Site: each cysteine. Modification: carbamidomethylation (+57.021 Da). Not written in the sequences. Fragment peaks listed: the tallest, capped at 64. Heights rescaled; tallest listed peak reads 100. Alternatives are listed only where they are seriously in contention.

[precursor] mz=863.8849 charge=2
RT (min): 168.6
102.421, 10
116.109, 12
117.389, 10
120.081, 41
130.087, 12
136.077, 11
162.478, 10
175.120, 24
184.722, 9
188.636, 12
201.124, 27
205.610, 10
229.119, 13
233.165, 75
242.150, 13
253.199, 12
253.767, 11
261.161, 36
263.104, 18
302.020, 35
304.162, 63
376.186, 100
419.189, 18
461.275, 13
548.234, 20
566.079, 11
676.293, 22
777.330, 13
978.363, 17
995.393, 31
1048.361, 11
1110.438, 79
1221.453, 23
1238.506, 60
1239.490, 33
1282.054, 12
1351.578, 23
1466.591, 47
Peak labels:
175.120 → y1+
304.162 → y2+
419.189 → y3+
548.234 → y4+
676.293 → y5+
777.330 → y6+
995.393 → y7+
1110.438 → y8+
1238.506 → y9+
1351.578 → y10+
1466.591 → y11+
261.161 → b2+
376.186 → b3+
1221.453 → y9-NH3+
233.165 → a2+
201.124 → internal-DL-CO
229.119 → internal-DL
242.150 → internal-LQ
263.104 → internal-FD
120.081 → imm F
Top hit: IFDLQDW(diox)TQEDER, high
Explained intensity: 75%
Bonds covered: 11 of 12
From protein: Succinate--CoA ligase [ADP-forming] subunit beta, mitochondrial (SUCLA2, Q9P2R7)
Location: 288-300
Species: Homo sapiens

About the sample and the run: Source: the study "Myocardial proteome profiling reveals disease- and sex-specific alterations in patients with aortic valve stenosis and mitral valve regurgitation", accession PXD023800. The sample was prepared from Homo sapiens. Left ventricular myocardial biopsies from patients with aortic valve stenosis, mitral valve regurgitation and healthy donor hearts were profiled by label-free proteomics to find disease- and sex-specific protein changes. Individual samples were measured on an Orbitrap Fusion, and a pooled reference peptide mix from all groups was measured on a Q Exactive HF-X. Sample details: run type: pooled QC; method: Q Exactive HF-X, label-free data-dependent acquisition, unfractionated. The protease used was trypsin. Fragmentation method: HCD.